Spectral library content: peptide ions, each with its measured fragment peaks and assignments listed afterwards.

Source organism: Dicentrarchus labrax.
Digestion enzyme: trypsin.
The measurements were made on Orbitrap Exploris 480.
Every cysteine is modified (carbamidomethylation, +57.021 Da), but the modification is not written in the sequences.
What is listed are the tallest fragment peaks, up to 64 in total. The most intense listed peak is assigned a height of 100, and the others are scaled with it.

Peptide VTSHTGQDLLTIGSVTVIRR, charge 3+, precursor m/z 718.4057
mz = 128.107, h = 6
mz = 129.102, h = 8
mz = 136.076, h = 4
mz = 147.113, h = 4
mz = 173.092, h = 4
mz = 173.128, h = 16, annotation = a2+
mz = 175.119, h = 21, annotation = y1+
mz = 183.113, h = 7, annotation = b2-H2O+
mz = 197.104, h = 7, annotation = internal SH-CO
mz = 201.123, h = 9, annotation = b2+
mz = 223.156, h = 4
mz = 225.098, h = 20, annotation = internal SH
mz = 239.114, h = 4, annotation = internal HT
mz = 270.143, h = 5, annotation = b3-H2O+
mz = 308.135, h = 5, annotation = internal TSH-H2O
mz = 326.145, h = 7, annotation = internal TSH
mz = 379.208, h = 4
mz = 397.219, h = 12, annotation = a4+
mz = 407.207, h = 4, annotation = b4-H2O+
mz = 425.213, h = 11, annotation = b4+
mz = 444.283, h = 3, annotation = y8++
mz = 457.214, h = 5
mz = 500.820, h = 3, annotation = y9++
mz = 508.247, h = 4, annotation = b5-H2O+
mz = 526.261, h = 11, annotation = b5+
mz = 551.342, h = 3, annotation = y10++
mz = 577.298, h = 3, annotation = b11++
mz = 607.885, h = 3, annotation = y11++
mz = 616.687, h = 22
mz = 619.249, h = 3
mz = 622.690, h = 39, annotation = y17+++
mz = 640.022, h = 5
mz = 644.425, h = 6, annotation = y5+
mz = 645.698, h = 32
mz = 651.701, h = 36, annotation = y18+++
mz = 664.425, h = 21, annotation = y12++
mz = 673.719, h = 3
mz = 679.383, h = 12
mz = 685.385, h = 26, annotation = y19+++
mz = 688.714, h = 3
mz = 697.730, h = 3
mz = 706.405, h = 6
mz = 706.733, h = 10
mz = 711.363, h = 3
mz = 712.404, h = 43, annotation = precursor-H2O+++
mz = 721.936, h = 11, annotation = y13++
mz = 785.970, h = 8, annotation = y14++
mz = 814.478, h = 78, annotation = y15++
mz = 826.367, h = 7, annotation = b8+
mz = 843.000, h = 4
mz = 855.999, h = 11, annotation = y16-H2O++
mz = 865.004, h = 100, annotation = y16++
mz = 870.515, h = 10, annotation = y8-NH3+
mz = 887.545, h = 6, annotation = y8+
mz = 924.973, h = 5
mz = 933.534, h = 15, annotation = y17++
mz = 939.456, h = 6, annotation = b9+
mz = 968.040, h = 6, annotation = y18-H2O++
mz = 977.048, h = 33, annotation = y18++
mz = 981.515, h = 3
mz = 990.560, h = 5
mz = 1027.574, h = 4, annotation = y19++
mz = 1052.550, h = 4, annotation = b10+
mz = 1084.646, h = 3, annotation = y10-NH3+
How sure: very strong

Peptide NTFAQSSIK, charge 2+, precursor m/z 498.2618
mz = 120.081, h = 46, annotation = imm. F
mz = 126.055, h = 6
mz = 129.066, h = 14
mz = 129.102, h = 17, annotation = y1-H2O+
mz = 130.086, h = 15, annotation = y1-NH3+
mz = 136.076, h = 3
mz = 143.082, h = 35
mz = 147.113, h = 30, annotation = y1+
mz = 153.066, h = 3
mz = 170.092, h = 8
mz = 171.077, h = 38
mz = 181.061, h = 3
mz = 186.090, h = 3
mz = 188.103, h = 67, annotation = a2+
mz = 191.118, h = 3
mz = 198.087, h = 19, annotation = b2-H2O+
mz = 199.072, h = 4, annotation = b2-NH3+
mz = 200.103, h = 6, annotation = internal AQ
mz = 203.119, h = 4
mz = 216.098, h = 44, annotation = b2+
mz = 221.129, h = 21, annotation = internal TF-CO
mz = 223.156, h = 5
mz = 231.113, h = 13, annotation = internal TF-H2O
mz = 249.124, h = 4, annotation = internal TF
mz = 251.151, h = 5
mz = 259.107, h = 9
mz = 260.196, h = 10, annotation = y2+
mz = 270.145, h = 4
mz = 285.085, h = 5
mz = 287.137, h = 3, annotation = internal AQS
mz = 301.127, h = 3
mz = 317.162, h = 7
mz = 318.145, h = 11
mz = 345.155, h = 10, annotation = b3-H2O+
mz = 346.144, h = 5, annotation = b3-NH3+
mz = 347.172, h = 5, annotation = internal FAQ
mz = 347.230, h = 13, annotation = y3+
mz = 356.159, h = 6
mz = 363.167, h = 5, annotation = b3+
mz = 374.168, h = 3, annotation = internal AQSS
mz = 390.716, h = 3, annotation = y7++
mz = 403.723, h = 3
mz = 434.262, h = 27, annotation = y4+
mz = 466.746, h = 18
mz = 469.244, h = 3
mz = 489.257, h = 10, annotation = precursor-H2O++
mz = 490.249, h = 3
mz = 503.225, h = 5
mz = 521.236, h = 4
mz = 544.318, h = 6
mz = 545.299, h = 12, annotation = y5-NH3+
mz = 562.319, h = 27, annotation = y5+
mz = 598.319, h = 3
mz = 616.327, h = 7, annotation = y6-NH3+
mz = 633.357, h = 100, annotation = y6+
mz = 743.403, h = 5
mz = 747.374, h = 3
mz = 748.383, h = 6
mz = 762.415, h = 4, annotation = y7-H2O+
mz = 780.426, h = 96, annotation = y7+
mz = 847.443, h = 4
mz = 873.451, h = 3
mz = 881.469, h = 6, annotation = y8+
mz = 891.457, h = 19
How sure: very strong

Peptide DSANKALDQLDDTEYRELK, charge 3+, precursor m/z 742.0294
mz = 120.081, h = 8
mz = 129.102, h = 55, annotation = y1-H2O+
mz = 130.086, h = 20, annotation = y1-NH3+
mz = 133.061, h = 12
mz = 136.076, h = 18, annotation = imm. Y
mz = 147.113, h = 37, annotation = y1+
mz = 157.134, h = 21
mz = 175.072, h = 26, annotation = a2+
mz = 175.119, h = 9
mz = 185.056, h = 17, annotation = b2-H2O+
mz = 185.165, h = 11
mz = 203.066, h = 26, annotation = b2+
mz = 226.118, h = 12
mz = 235.118, h = 15
mz = 243.145, h = 10, annotation = internal NK
mz = 244.093, h = 26, annotation = internal DQ
mz = 256.093, h = 23, annotation = b3-H2O+
mz = 260.197, h = 28, annotation = y2+
mz = 299.062, h = 16
mz = 388.144, h = 9, annotation = b4+
mz = 408.196, h = 9, annotation = b8++
mz = 469.751, h = 30, annotation = y7++
mz = 527.263, h = 45, annotation = y8++
mz = 533.306, h = 20
mz = 584.778, h = 34, annotation = y9++
mz = 587.279, h = 18, annotation = b6+
mz = 614.836, h = 14
mz = 641.320, h = 18, annotation = y10++
mz = 646.391, h = 9
mz = 662.861, h = 20
mz = 663.361, h = 59
mz = 696.349, h = 11, annotation = y11-H2O++
mz = 696.838, h = 17, annotation = y11-NH3++
mz = 700.366, h = 22, annotation = b7+
mz = 701.361, h = 9
mz = 705.353, h = 13, annotation = y11++
mz = 708.408, h = 20, annotation = y5+
mz = 724.359, h = 10
mz = 725.347, h = 9
mz = 736.033, h = 9, annotation = precursor-H2O+++
mz = 736.358, h = 23, annotation = precursor-NH3+++
mz = 762.865, h = 22, annotation = y12++
mz = 815.390, h = 33, annotation = b8+
mz = 819.405, h = 20, annotation = y13++
mz = 837.446, h = 16, annotation = y6+
mz = 854.925, h = 32, annotation = y14++
mz = 909.374, h = 9
mz = 918.978, h = 15, annotation = y15++
mz = 926.423, h = 14, annotation = b9-NH3+
mz = 938.496, h = 37, annotation = y7+
mz = 943.447, h = 31, annotation = b9+
mz = 975.979, h = 13
mz = 976.506, h = 14
mz = 982.953, h = 10, annotation = b17++
mz = 983.443, h = 9
mz = 1039.508, h = 9
mz = 1040.470, h = 10
mz = 1053.520, h = 26, annotation = y8+
mz = 1090.588, h = 11
mz = 1091.621, h = 11
mz = 1150.539, h = 12, annotation = y9-H2O+
mz = 1151.534, h = 15, annotation = y9-NH3+
mz = 1168.548, h = 100, annotation = y9+
mz = 1281.627, h = 20, annotation = y10+
How sure: very strong

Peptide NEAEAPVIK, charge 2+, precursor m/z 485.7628
mz = 120.081, h = 100
mz = 129.102, h = 35, annotation = y1-H2O+
mz = 130.086, h = 21, annotation = y1-NH3+
mz = 136.076, h = 45
mz = 147.113, h = 39, annotation = y1+
mz = 155.081, h = 6
mz = 157.061, h = 12
mz = 162.091, h = 8
mz = 169.133, h = 16, annotation = internal PV-CO
mz = 171.077, h = 14
mz = 173.092, h = 5, annotation = internal EA-CO
mz = 181.061, h = 17
mz = 183.076, h = 9, annotation = internal EA-H2O
mz = 185.056, h = 18
mz = 185.164, h = 6
mz = 197.128, h = 23, annotation = internal PV
mz = 198.087, h = 6
mz = 199.071, h = 34
mz = 201.087, h = 12, annotation = internal EA
mz = 207.113, h = 28
mz = 216.098, h = 86, annotation = a2+
mz = 223.108, h = 7
mz = 226.082, h = 34, annotation = b2-H2O+
mz = 227.063, h = 8, annotation = b2-NH3+
mz = 235.108, h = 9
mz = 244.093, h = 63, annotation = b2+
mz = 245.099, h = 5
mz = 253.082, h = 6
mz = 256.093, h = 8
mz = 260.197, h = 37, annotation = y2+
mz = 266.162, h = 10
mz = 268.166, h = 12, annotation = internal APV
mz = 272.124, h = 6, annotation = internal AEA
mz = 281.077, h = 19
mz = 284.172, h = 19
mz = 298.103, h = 8, annotation = b3-NH3+
mz = 310.213, h = 14, annotation = internal PVI
mz = 312.117, h = 6
mz = 315.130, h = 16, annotation = b3+
mz = 340.113, h = 9
mz = 351.204, h = 5
mz = 353.657, h = 9
mz = 379.198, h = 8
mz = 381.250, h = 6, annotation = internal APVI
mz = 395.203, h = 5
mz = 397.210, h = 9, annotation = internal EAPV
mz = 413.199, h = 6
mz = 429.191, h = 5
mz = 433.734, h = 12
mz = 456.318, h = 92, annotation = y4+
mz = 457.327, h = 18
mz = 468.246, h = 16
mz = 468.737, h = 13
mz = 510.290, h = 5
mz = 527.355, h = 53, annotation = y5+
mz = 575.294, h = 17
mz = 581.327, h = 7
mz = 638.388, h = 20, annotation = y6-H2O+
mz = 656.398, h = 51, annotation = y6+
mz = 727.435, h = 98, annotation = y7+
mz = 738.353, h = 20
mz = 825.389, h = 30
mz = 856.478, h = 7, annotation = y8+
mz = 866.465, h = 23
How sure: very strong

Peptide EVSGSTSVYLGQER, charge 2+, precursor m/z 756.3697
mz = 129.102, h = 4
mz = 136.075, h = 4, annotation = imm. Y
mz = 154.097, h = 7
mz = 155.081, h = 14
mz = 159.077, h = 5
mz = 172.108, h = 22
mz = 175.119, h = 15, annotation = y1+
mz = 182.093, h = 12
mz = 183.077, h = 7
mz = 183.112, h = 7
mz = 200.103, h = 24
mz = 201.123, h = 30, annotation = a2+
mz = 211.108, h = 4, annotation = b2-H2O+
mz = 229.118, h = 9, annotation = b2+
mz = 262.151, h = 18
mz = 269.124, h = 10
mz = 270.108, h = 10
mz = 287.134, h = 9, annotation = y2-NH3+
mz = 295.139, h = 5
mz = 298.139, h = 5, annotation = b3-H2O+
mz = 299.172, h = 4, annotation = internal LGQ
mz = 313.151, h = 4
mz = 322.150, h = 4
mz = 323.134, h = 7
mz = 334.108, h = 5
mz = 340.161, h = 9
mz = 341.146, h = 7
mz = 355.161, h = 4, annotation = b4-H2O+
mz = 405.144, h = 5
mz = 410.167, h = 14
mz = 412.255, h = 4
mz = 427.191, h = 3
mz = 428.177, h = 10
mz = 442.190, h = 4, annotation = b5-H2O+
mz = 489.240, h = 20, annotation = y4+
mz = 497.239, h = 3
mz = 541.209, h = 4
mz = 602.327, h = 11, annotation = y5+
mz = 634.285, h = 9
mz = 651.309, h = 100
mz = 656.232, h = 4
mz = 673.258, h = 5
mz = 674.246, h = 10
mz = 738.310, h = 3
mz = 738.843, h = 4
mz = 744.296, h = 5
mz = 747.339, h = 37
mz = 750.379, h = 18
mz = 765.388, h = 33, annotation = y6+
mz = 821.414, h = 30
mz = 843.367, h = 5
mz = 864.457, h = 12, annotation = y7+
mz = 936.442, h = 36
mz = 951.490, h = 20, annotation = y8+
mz = 1052.538, h = 14, annotation = y9+
mz = 1067.483, h = 25
mz = 1139.568, h = 7, annotation = y10+
mz = 1154.512, h = 37
mz = 1196.588, h = 10, annotation = y11+
mz = 1225.553, h = 15
mz = 1283.620, h = 25, annotation = y12+
mz = 1312.582, h = 36
mz = 1383.627, h = 5
mz = 1384.608, h = 4
How sure: very strong

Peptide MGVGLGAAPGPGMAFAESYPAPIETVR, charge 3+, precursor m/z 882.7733
mz = 120.081, h = 85, annotation = imm. F
mz = 136.076, h = 100, annotation = imm. Y
mz = 141.102, h = 15, annotation = internal AP-CO
mz = 169.097, h = 18, annotation = internal AP
mz = 175.119, h = 15, annotation = y1+
mz = 189.069, h = 6, annotation = b2+
mz = 191.118, h = 11, annotation = internal AF-CO
mz = 199.071, h = 5
mz = 201.087, h = 15, annotation = internal AE
mz = 219.113, h = 16, annotation = internal AF
mz = 270.109, h = 21
mz = 326.181, h = 7
mz = 348.156, h = 8, annotation = internal FAE
mz = 357.710, h = 36, annotation = y6++
mz = 375.236, h = 13, annotation = y3+
mz = 417.177, h = 6
mz = 430.251, h = 8, annotation = a5+
mz = 440.195, h = 10, annotation = internal PGPGM
mz = 441.756, h = 25, annotation = y8++
mz = 458.242, h = 8, annotation = b5+
mz = 483.248, h = 14
mz = 504.282, h = 10, annotation = y4+
mz = 508.280, h = 8, annotation = internal PAPIE
mz = 511.233, h = 26, annotation = internal PGPGMA
mz = 523.290, h = 8, annotation = y9++
mz = 548.769, h = 21
mz = 558.306, h = 8, annotation = a7+
mz = 568.294, h = 10, annotation = b7-H2O+
mz = 582.270, h = 7
mz = 584.285, h = 28
mz = 586.300, h = 11, annotation = b7+
mz = 629.344, h = 13, annotation = a8+
mz = 630.316, h = 6
mz = 639.331, h = 25, annotation = b8-H2O+
mz = 657.339, h = 40, annotation = b8+
mz = 657.818, h = 6
mz = 658.317, h = 28
mz = 710.315, h = 6
mz = 714.415, h = 64, annotation = y6+
mz = 729.339, h = 20
mz = 785.453, h = 23, annotation = y7+
mz = 800.380, h = 5
mz = 811.416, h = 14, annotation = b10+
mz = 812.404, h = 5
mz = 858.383, h = 26
mz = 865.484, h = 12, annotation = y8-NH3+
mz = 927.406, h = 34
mz = 945.412, h = 13
mz = 965.491, h = 33, annotation = b12+
mz = 995.487, h = 13, annotation = y19++
mz = 998.443, h = 8
mz = 1045.565, h = 41, annotation = y9+
mz = 1090.467, h = 6
mz = 1096.529, h = 24, annotation = b13+
mz = 1132.601, h = 46, annotation = y10+
mz = 1167.567, h = 59, annotation = b14+
mz = 1261.643, h = 24, annotation = y11+
mz = 1296.612, h = 6, annotation = b15-H2O+
mz = 1314.642, h = 20, annotation = b15+
mz = 1332.682, h = 18, annotation = y12+
mz = 1333.705, h = 10
mz = 1385.658, h = 6, annotation = b16+
mz = 1479.752, h = 9, annotation = y13+
mz = 1583.735, h = 12, annotation = b18-H2O+
How sure: very strong